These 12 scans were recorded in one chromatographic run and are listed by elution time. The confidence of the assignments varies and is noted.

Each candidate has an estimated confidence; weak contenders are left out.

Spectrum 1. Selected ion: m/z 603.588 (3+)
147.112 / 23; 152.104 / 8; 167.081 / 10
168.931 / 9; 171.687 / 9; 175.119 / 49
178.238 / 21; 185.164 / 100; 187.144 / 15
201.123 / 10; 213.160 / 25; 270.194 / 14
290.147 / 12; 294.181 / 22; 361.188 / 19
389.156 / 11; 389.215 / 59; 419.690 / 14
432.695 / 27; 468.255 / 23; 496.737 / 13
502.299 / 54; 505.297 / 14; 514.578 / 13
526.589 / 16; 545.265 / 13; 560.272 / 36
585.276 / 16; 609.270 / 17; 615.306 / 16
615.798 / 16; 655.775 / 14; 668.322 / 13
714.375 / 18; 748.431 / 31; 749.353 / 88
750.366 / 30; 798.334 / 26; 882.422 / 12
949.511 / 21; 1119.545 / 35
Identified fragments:
175.119 → y1+ +R
290.147 → y2+ +D
389.215 → y3+ +V
502.299 → y4+ +L
270.194 → b2+ +RI
714.375 → y6-NH3+
468.255 → b4-H3PO4+
Proposed peptide: RIS(ph)ETS(ph)EDQTLVDR (confidence 0.55); alternatively RIS(ph)ET(ph)SEDQTLVDR (confidence 0.25); alternatively RISET(ph)S(ph)EDQTLVDR (confidence 0.10)
Localization is not certain.

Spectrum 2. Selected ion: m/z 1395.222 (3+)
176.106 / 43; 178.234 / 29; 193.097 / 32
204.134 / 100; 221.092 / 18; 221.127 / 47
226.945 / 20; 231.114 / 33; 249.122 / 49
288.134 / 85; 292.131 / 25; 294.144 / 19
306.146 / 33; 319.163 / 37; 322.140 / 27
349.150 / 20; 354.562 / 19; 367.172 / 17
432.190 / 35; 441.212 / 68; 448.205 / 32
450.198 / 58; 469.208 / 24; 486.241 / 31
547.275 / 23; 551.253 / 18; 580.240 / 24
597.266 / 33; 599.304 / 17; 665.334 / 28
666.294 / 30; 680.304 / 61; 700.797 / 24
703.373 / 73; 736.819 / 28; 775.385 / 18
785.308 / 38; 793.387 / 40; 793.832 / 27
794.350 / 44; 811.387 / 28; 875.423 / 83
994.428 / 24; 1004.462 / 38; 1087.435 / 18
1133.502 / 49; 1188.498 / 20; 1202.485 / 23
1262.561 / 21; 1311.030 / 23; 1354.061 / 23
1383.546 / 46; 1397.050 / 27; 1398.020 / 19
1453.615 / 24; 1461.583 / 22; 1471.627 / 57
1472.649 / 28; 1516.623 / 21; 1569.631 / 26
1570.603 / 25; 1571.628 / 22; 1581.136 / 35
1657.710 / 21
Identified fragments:
204.134 → y2+ +GK
319.163 → y3+ +D
448.205 → y4+ +E
547.275 → y5+ +V
703.373 → y6+ +R
875.423 → y8+ +GD
1004.462 → y9+ +E
1133.502 → y10+ +E
1262.561 → y11+ +E
249.122 → b2+ +FT
306.146 → b3+ +G
469.208 → b4+ +Y
597.266 → b5+ +Q
811.387 → b7+ +TI
666.294 → y12-H3PO4++
1569.631 → y14-H3PO4+
785.308 → y14-H3PO4++
231.114 → b2-H2O+
288.134 → b3-H2O+
580.240 → b5-NH3+
680.304 → b6-H2O+
793.387 → b7-H2O+
221.127 → a2+
441.212 → a4+
193.097 → internal GY-CO
221.092 → internal GY
292.131 → internal YQ
322.140 → internal TGY
349.150 → internal GYQ
450.198 → internal TGYQ
Proposed peptide: FTGYQTIQQQSSSETEGEGGNTADAS(ph)S(ph)EEEGDRVEDGK (confidence 0.45); alternatively anything else (confidence 0.55)

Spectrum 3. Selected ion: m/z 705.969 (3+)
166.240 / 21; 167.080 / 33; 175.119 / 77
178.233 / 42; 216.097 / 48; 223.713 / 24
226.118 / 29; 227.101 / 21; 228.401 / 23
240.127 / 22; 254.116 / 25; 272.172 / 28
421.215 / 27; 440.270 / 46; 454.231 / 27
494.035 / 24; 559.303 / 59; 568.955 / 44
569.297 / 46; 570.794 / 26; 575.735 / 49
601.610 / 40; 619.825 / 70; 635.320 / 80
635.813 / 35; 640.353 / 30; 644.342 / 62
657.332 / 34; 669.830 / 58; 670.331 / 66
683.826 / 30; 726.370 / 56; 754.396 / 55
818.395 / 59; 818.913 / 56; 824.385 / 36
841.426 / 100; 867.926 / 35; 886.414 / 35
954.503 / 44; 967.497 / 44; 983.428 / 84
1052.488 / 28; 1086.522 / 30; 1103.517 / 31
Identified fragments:
175.119 → y1+ +R
440.270 → y3+ +HK
640.353 → y5+ +AE
754.396 → y6+ +N
841.426 → y7+ +S
421.215 → y7++
954.503 → y8+ +L
635.320 → y11++ +PSM
216.097 → b2+ +TN
669.830 → y12-H3PO4++
726.370 → y13-H3PO4++
670.331 → y12-H3PO4++ isotope
Proposed peptide: TNS(ph)PSIS(ph)PSMLSNAEHKR (confidence 0.80); alternatively TNSPS(ph)IS(ph)PSMLSNAEHKR (confidence 0.15)
Localization is not certain.

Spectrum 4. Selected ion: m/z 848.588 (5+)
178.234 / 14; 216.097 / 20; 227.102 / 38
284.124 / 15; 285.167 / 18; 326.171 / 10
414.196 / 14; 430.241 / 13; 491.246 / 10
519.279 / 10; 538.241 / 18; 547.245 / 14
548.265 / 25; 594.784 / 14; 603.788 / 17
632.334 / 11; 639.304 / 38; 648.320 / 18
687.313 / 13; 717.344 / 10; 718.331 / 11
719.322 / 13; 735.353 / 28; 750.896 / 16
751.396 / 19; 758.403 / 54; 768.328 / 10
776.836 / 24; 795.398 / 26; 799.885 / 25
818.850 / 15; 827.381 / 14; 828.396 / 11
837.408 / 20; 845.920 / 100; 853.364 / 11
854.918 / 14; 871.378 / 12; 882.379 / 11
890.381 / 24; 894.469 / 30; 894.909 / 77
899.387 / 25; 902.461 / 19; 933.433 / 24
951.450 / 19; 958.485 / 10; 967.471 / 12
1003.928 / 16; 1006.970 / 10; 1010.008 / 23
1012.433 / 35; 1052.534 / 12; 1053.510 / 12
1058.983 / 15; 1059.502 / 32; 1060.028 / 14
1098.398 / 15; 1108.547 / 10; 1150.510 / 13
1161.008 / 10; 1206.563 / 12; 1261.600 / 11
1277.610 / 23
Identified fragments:
491.246 → y4+
548.265 → y5+ +G
758.403 → y7+ +PL
1150.510 → y10+ +PQS(ph)
894.909 → y15++
951.450 → y16++ +I
285.167 → b2+ +QR
519.279 → b4+ +PH
648.320 → b5+ +E
735.353 → b6+ +S
547.245 → b9++ +PC(cam)T
1206.563 → b10+ +L
603.788 → b10++
1277.610 → b11+ +A
639.304 → b11++
719.322 → b12++ +C(cam)
776.836 → b13++ +D
899.387 → b16++ +TSG
1012.433 → b18++ +PE
1052.534 → y10-H3PO4+
845.920 → y15-H3PO4++
902.461 → y16-H3PO4++
1006.970 → y17-NH3++
1010.008 → y18-H3PO4++
717.344 → b6-H2O+
718.331 → b6-NH3+
538.241 → b9-H2O++
594.784 → b10-H2O++
768.328 → b13-NH3++
818.850 → b14-NH3++
890.381 → b16-H2O++
1003.928 → b18-NH3++
1161.008 → b21-NH3++
216.097 → internal SQ
227.102 → internal PE
284.124 → internal GPE
326.171 → internal PEV
Proposed peptide: QRPHESPC(cam)TLAC(cam)DTSGPEVSQIPC(cam)RPQPQS(ph)PLGSQEK (confidence 0.99)

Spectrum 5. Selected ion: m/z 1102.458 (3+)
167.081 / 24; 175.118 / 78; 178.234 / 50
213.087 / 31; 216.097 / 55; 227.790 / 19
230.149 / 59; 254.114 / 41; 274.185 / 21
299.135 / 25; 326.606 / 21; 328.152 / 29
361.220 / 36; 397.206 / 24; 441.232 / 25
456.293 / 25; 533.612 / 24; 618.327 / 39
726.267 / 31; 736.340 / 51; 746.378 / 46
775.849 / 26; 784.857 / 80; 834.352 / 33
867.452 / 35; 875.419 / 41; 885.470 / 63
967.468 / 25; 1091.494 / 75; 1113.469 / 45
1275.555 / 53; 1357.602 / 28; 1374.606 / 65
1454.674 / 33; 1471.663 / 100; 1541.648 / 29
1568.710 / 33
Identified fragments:
175.118 → y1+ +R
274.185 → y2+ +V
361.220 → y3+ +S
618.327 → y5+ +QE
746.378 → y6+ +Q
875.419 → y7+ +E
1091.494 → y9+ +SE
216.097 → b2+ +NT
885.470 → b8+
1275.555 → y11-H3PO4+
1374.606 → y12-H3PO4+
1471.663 → y13-H3PO4+
736.340 → y13-H3PO4++
1568.710 → y14-H3PO4+
784.857 → y14-H3PO4++
299.135 → b3-H2O+
867.452 → b8-H2O+
213.087 → internal PD
230.149 → internal TK
328.152 → internal PET
441.232 → internal PETI
Proposed peptide: NTTKPETIPDMEDS(ph)PPVS(ph)DSEEQQESVR (confidence 0.85); alternatively anything else (confidence 0.15)

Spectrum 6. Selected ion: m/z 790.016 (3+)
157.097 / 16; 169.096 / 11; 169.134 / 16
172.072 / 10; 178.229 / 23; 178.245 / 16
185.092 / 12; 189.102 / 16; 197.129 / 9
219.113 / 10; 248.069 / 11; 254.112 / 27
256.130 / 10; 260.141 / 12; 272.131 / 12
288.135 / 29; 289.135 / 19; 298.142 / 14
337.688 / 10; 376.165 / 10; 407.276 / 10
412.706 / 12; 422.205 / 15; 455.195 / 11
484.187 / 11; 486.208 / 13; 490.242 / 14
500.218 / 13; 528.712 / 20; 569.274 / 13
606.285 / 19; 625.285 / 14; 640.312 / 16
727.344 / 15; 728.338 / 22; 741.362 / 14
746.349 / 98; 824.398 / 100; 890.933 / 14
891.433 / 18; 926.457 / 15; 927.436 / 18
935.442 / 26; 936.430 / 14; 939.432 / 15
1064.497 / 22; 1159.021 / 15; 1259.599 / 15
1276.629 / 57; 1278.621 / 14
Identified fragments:
422.205 → y4+
569.274 → y5+ +F
640.312 → y6+ +A
727.344 → y7+ +S
824.398 → y8+ +P
412.706 → y8++
1276.629 → y12+
890.933 → y16++
926.457 → y17++ +A
260.141 → y2-H2O+
935.442 → y9-NH3+
1259.599 → y12-NH3+
185.092 → b2-H3PO4+
256.130 → internal PSA
376.165 → internal SC(cam)K
891.433 → y16++ isotope
Proposed peptide: TT(ph)SFAESC(cam)KPVQQPSAFGSMK (confidence 0.35); alternatively T(ph)TSFAESC(cam)KPVQQPSAFGSMK (confidence 0.30); alternatively TTS(ph)FAESC(cam)KPVQQPSAFGSMK (confidence 0.15); alternatively TTSFAES(ph)C(cam)KPVQQPSAFGSMK (confidence 0.05)
Localization is not certain.

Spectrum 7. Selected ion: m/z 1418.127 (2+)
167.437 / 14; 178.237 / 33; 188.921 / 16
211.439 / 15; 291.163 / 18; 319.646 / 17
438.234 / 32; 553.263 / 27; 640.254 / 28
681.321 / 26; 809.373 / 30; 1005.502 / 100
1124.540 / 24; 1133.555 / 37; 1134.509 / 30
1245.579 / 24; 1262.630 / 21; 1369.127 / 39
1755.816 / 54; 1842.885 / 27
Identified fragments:
291.163 → y3+ +SGK
438.234 → y4+ +F
553.263 → y5+ +D
681.321 → y6+ +Q
809.373 → y7+ +Q
1005.502 → y9+ +PV
1755.816 → y15+
1133.555 → y21++
1245.579 → y11-NH3+
1124.540 → y21-H2O++
640.254 → b7-H3PO4+
1369.127 → precursor-H3PO4++
Proposed peptide: TEGDS(ph)PAAALSPQMHQEPVQQDFSGK (confidence 0.70); alternatively TEGDSPAAALS(ph)PQMHQEPVQQDFSGK (confidence 0.15); alternatively anything else (confidence 0.15)
Localization is not certain.

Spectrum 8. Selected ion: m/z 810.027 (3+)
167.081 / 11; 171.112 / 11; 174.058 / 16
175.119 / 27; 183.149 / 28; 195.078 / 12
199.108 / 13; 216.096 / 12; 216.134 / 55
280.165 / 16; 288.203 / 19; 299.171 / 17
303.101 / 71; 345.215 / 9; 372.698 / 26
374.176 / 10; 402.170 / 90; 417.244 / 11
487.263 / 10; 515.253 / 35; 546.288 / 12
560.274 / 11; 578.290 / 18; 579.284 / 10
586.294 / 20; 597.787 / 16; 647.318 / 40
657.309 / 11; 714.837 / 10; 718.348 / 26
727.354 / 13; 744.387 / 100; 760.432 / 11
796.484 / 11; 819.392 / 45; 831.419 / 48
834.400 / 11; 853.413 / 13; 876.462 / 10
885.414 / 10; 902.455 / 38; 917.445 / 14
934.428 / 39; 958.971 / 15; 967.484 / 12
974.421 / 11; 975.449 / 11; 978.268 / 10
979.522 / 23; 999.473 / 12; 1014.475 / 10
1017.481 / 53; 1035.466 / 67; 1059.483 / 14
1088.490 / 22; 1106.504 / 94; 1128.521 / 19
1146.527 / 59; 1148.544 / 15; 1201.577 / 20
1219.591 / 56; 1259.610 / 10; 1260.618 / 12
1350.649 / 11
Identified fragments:
175.119 → y1+ +R
288.203 → y2+ +L
417.244 → y3+ +E
546.288 → y4+ +E
744.387 → y6+ +PT
372.698 → y6++
831.419 → y7+ +S
902.455 → y8+ +A
1017.481 → y9+ +D
1146.527 → y10+ +E
1259.610 → y11+ +I
216.134 → b2+ +SK
727.354 → y6-NH3+
999.473 → y9-H2O+
1128.521 → y10-H2O+
967.484 → y18-H3PO4++
199.108 → b2-NH3+
299.171 → b3-H3PO4+
657.309 → b12-H3PO4++
1260.618 → y11+ isotope
Proposed peptide: SKT(ph)PPSNLS(ph)PIEDASPTEELR (confidence 0.70); alternatively SKT(ph)PPS(ph)NLSPIEDASPTEELR (confidence 0.15); alternatively SKTPPS(ph)NLS(ph)PIEDASPTEELR (confidence 0.10)
Localization is not certain.

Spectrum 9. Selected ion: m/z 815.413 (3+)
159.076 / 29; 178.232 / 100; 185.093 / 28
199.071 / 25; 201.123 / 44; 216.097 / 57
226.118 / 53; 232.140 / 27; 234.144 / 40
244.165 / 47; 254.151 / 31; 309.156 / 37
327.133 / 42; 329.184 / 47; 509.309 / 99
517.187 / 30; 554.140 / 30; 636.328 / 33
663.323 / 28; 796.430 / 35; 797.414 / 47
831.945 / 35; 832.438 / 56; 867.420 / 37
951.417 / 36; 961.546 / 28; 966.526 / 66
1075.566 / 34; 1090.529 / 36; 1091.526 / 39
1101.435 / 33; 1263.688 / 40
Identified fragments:
244.165 → y2+ +PK
509.309 → y5+ +PPA
966.526 → y10+
1263.688 → y13+ +PSI
951.417 → b8+
329.184 → internal GLSA
Proposed peptide: KQST(ph)EPSIVMPSIGLSAEPPAPK (confidence 0.35); alternatively KQS(ph)TEPSIVMPSIGLSAEPPAPK (confidence 0.30); alternatively KQSTEPS(ph)IVMPSIGLSAEPPAPK (confidence 0.20)
Localization is not certain.

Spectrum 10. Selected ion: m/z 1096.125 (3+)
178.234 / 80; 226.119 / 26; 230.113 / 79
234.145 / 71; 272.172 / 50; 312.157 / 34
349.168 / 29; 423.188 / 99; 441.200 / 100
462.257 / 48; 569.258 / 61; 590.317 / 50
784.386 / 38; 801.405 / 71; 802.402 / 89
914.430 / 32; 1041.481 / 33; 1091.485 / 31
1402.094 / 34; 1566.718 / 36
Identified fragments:
234.145 → y2+ +SK
349.168 → y3+ +D
462.257 → y4+ +L
590.317 → y6+ +GA
801.405 → y8+ +PN
441.200 → b4+
569.258 → b5+ +Q
784.386 → y8-NH3+
1041.481 → y10-NH3+
423.188 → b4-H2O+
312.157 → a3+
230.113 → internal TQ
Proposed peptide: (pyro)-QDITQLEESIRADT(ph)PS(ph)GDEQEPNGALDSK (confidence 0.50); alternatively (pyro)-QDITQLEES(ph)IRADT(ph)PSGDEQEPNGALDSK (confidence 0.30); alternatively (pyro)-QDITQLEES(ph)IRADTPS(ph)GDEQEPNGALDSK (confidence 0.10)
Localization is not certain.

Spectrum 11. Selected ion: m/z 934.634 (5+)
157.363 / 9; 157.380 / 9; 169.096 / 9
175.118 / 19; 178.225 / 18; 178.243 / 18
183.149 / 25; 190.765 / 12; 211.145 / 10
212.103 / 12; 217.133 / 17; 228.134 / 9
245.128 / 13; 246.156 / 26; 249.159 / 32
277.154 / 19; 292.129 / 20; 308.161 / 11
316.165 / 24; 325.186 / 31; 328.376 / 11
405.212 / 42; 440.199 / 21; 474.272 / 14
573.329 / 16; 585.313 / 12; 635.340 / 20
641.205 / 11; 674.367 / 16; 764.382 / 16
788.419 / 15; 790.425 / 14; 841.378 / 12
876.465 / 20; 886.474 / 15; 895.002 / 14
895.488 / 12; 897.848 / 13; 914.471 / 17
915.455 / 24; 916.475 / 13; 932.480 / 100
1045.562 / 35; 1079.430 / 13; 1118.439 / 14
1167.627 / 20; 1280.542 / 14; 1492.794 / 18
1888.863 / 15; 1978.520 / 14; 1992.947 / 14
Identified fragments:
175.118 → y1+ +R
246.156 → y2+ +A
474.272 → y4+ +VE
573.329 → y5+ +V
788.419 → y7+ +NT
932.480 → y9+ +GS
1045.562 → y10+ +I
277.154 → b2+ +IY
405.212 → b3+ +Q
914.471 → y9-H2O+
915.455 → y9-NH3+
249.159 → a2+
183.149 → internal IP-CO
211.145 → internal IP
217.133 → internal FP-CO
245.128 → internal FP
292.129 → internal YQ
316.165 → internal PFA
Proposed peptide: IYQFPDC(cam)DSDEDEDFKLQDQALKES(ph)IPFAVIGSNTVVEAR (confidence 0.60); alternatively IYQFPDC(cam)DS(ph)DEDEDFKLQDQALKESIPFAVIGSNTVVEAR (confidence 0.30)
Localization is not certain.

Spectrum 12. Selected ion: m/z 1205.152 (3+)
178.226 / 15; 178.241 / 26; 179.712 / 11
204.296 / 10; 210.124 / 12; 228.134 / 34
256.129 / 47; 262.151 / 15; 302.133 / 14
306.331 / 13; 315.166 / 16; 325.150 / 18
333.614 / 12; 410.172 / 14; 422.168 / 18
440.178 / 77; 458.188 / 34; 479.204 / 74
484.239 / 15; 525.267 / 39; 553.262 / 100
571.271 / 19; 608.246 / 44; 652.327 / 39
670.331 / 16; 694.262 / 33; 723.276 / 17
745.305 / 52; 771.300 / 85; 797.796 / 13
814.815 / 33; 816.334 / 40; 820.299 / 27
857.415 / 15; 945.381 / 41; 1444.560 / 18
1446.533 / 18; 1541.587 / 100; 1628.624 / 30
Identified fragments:
262.151 → y2+ +SR
479.204 → y4+ +GC(cam)
608.246 → y5+ +E
745.305 → y6+ +H
816.334 → y7+ +A
945.381 → y8+ +E
694.262 → y12-H3PO4++
1541.587 → y14-H3PO4+
771.300 → y14-H3PO4++
1628.624 → y15-H3PO4+
814.815 → y15-H3PO4++
256.129 → b3-H3PO4+
458.188 → b5-H3PO4+
571.271 → b6-H3PO4+
302.133 → internal VSD
315.166 → internal NSL
Proposed peptide: SS(ph)VSDLVNSLTSEMLMLSPGS(ph)EEDEAHEGC(cam)SR (confidence 0.20); alternatively SSVS(ph)DLVNSLTSEMLMLSPGS(ph)EEDEAHEGC(cam)SR (confidence 0.15); alternatively SSVSDLVNS(ph)LTSEMLMLSPGS(ph)EEDEAHEGC(cam)SR (confidence 0.15); alternatively S(ph)SVSDLVNSLTSEMLMLSPGS(ph)EEDEAHEGC(cam)SR (confidence 0.15); alternatively anything else (confidence 0.35)
Localization is not certain.

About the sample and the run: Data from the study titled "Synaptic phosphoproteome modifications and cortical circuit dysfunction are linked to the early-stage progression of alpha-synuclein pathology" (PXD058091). The biological source of the sample is Mus musculus. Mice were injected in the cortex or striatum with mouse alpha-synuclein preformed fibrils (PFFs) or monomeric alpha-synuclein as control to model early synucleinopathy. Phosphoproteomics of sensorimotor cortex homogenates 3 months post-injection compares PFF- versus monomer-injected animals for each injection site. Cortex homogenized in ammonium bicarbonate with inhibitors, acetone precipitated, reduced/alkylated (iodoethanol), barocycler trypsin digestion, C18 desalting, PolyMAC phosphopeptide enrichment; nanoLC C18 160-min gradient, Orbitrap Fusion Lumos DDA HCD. Conditions of this sample: strain: C57; material: sensorimotor cortex homogenate; treatment: alpha-synuclein preformed fibrils; time: 3 months post-injection; extract: phosphopeptide enrichment (PolyMAC). Digestion of the proteins employed trypsin. Tandem mass spectra were obtained on Orbitrap Fusion Lumos by means of HCD fragmentation.